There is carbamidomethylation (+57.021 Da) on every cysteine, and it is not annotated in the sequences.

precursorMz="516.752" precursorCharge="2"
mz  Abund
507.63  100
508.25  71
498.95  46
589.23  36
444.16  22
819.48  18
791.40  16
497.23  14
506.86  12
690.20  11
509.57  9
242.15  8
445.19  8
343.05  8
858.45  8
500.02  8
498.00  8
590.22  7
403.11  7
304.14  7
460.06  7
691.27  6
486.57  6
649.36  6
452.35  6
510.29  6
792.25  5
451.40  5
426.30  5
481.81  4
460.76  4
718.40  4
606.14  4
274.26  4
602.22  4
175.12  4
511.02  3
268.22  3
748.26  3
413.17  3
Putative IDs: {"[Acetyl]-AQTTADVER": "firm, 99%"}
Chemical formula: C41H69N13O18; Theoretical neutral mass: 1031.4884 Da; Explained intensity: 53%; Cleavages seen: 6 of 8; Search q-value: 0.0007; From protein: DJ-1/PfpI domain-containing protein (KP509_02G044400, A0A8T2VCC8); Position in protein: 2-10; Taxon: Ceratopteris richardii; Precursor neutral mass: 1031.489 Da
Identified fragments: 507.63 precursor-H2O++, 589.23 y5+, 444.16 b4+, 791.40 y7+, 497.23 b5-H2O+, 690.20 y6+, 242.15 b2+, 445.19 b4+ isotope, 343.05 b3+, 858.45 b8+, 590.22 y5+ isotope, 403.11 y3+, 304.14 y2+, 691.27 y6+ isotope, 792.25 y7+ isotope, 426.30 b4-H2O+, 602.22 a6+, 175.12 y1+

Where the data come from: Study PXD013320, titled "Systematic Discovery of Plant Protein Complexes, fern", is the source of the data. The sample originates from Ceratopteris richardii. The sample: run type: fraction series; material: frond extract; extract: native extract, size exclusion chromatography. The digestion used trypsin. The peptides were measured on Orbitrap Fusion. Fragments were measured at unit resolution, so match them within 0.5 m/z.